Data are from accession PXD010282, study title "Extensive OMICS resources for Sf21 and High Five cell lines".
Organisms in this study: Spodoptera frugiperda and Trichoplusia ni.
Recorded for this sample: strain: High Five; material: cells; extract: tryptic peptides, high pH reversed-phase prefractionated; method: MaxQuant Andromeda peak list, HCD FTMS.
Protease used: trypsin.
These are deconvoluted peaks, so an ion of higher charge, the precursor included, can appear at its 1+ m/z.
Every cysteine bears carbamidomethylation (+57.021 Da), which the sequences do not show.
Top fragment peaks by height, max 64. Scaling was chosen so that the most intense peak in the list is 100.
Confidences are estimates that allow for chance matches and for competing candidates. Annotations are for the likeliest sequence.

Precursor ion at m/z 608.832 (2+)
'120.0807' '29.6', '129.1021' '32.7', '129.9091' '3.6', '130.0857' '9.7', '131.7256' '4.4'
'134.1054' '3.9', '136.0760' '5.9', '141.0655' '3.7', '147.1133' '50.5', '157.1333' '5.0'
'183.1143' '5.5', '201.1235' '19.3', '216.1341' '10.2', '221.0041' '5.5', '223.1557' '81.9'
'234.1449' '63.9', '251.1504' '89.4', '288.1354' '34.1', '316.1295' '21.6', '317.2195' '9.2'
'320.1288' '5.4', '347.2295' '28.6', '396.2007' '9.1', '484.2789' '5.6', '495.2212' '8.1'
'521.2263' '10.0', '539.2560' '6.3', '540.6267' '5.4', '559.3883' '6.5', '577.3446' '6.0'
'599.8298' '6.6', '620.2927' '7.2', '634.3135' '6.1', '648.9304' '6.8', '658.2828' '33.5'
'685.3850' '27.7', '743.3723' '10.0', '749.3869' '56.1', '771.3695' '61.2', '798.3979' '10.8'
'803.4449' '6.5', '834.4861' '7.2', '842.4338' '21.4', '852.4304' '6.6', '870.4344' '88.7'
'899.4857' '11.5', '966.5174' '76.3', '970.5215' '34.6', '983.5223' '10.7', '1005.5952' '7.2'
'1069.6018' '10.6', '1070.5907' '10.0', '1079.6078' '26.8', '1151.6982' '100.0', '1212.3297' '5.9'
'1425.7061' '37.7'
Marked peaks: 129.1021 is y1-H2O; 130.0857 is y1-NH3; 136.0760 is Y immonium; 147.1133 is y1; 183.1143 is IS-H2O internal; 201.1235 is IS internal; 216.1341 is y2-H2O; 223.1557 is a2; 234.1449 is y2; 251.1504 is b2; 347.2295 is y3; 396.2007 is b3-H2O; 521.2263 is LYED internal; 559.3883 is y5; 599.8298 is precursor-H2O++; 658.2828 is b5; 743.3723 is a6; 771.3695 is b6; 803.4449 is y7; 852.4304 is b7-H2O; 870.4344 is b7; 966.5174 is y8; 983.5223 is b8; 1079.6078 is y9
Assignment: HLYEDLVISK
Assignment confidence: almost certain, 99%
Mods: none | Elemental formula: C56H89N13O17 | Monoisotopic mass: 1215.6499 Da | Matched intensity: 59% | Bond coverage: 8 of 9 | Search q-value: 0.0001 | Residues whose order the peaks leave open: E4-D5